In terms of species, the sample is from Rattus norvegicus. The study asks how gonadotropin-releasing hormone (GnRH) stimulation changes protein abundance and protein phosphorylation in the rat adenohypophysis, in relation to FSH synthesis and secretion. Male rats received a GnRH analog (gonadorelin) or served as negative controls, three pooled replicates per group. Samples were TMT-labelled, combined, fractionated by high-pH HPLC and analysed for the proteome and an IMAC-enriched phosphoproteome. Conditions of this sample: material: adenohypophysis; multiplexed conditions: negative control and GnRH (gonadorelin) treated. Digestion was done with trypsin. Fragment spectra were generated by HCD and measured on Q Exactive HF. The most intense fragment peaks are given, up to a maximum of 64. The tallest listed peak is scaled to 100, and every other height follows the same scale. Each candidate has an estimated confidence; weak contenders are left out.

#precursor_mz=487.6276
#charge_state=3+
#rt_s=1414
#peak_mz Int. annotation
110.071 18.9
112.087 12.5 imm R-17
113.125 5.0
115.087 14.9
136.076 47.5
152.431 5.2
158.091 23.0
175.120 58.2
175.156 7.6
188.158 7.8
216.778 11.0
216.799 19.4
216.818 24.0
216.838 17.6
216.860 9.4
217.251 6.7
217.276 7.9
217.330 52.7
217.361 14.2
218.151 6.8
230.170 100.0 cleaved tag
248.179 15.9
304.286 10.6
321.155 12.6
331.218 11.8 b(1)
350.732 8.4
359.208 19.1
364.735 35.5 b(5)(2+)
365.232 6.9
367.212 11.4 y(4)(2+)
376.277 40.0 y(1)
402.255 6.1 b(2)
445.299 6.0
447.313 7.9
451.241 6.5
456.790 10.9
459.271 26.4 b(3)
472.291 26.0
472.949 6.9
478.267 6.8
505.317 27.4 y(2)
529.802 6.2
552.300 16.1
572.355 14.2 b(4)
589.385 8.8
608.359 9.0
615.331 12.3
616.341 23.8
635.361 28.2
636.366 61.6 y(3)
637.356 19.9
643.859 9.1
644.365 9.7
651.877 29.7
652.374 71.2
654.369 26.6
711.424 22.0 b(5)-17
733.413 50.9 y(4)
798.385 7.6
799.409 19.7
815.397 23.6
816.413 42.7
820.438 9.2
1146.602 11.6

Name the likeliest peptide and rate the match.
[TMT6plex]-TAGLRPMEK[TMT6plex] - firm

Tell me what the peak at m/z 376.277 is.
m/z 376.277 represents y(1), namely the last residue (K), charge 1+.

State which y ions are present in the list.
y1, y2, y3 and y4.

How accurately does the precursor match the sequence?
From the calculated m/z, 487.6268, an error of +1.6 ppm follows.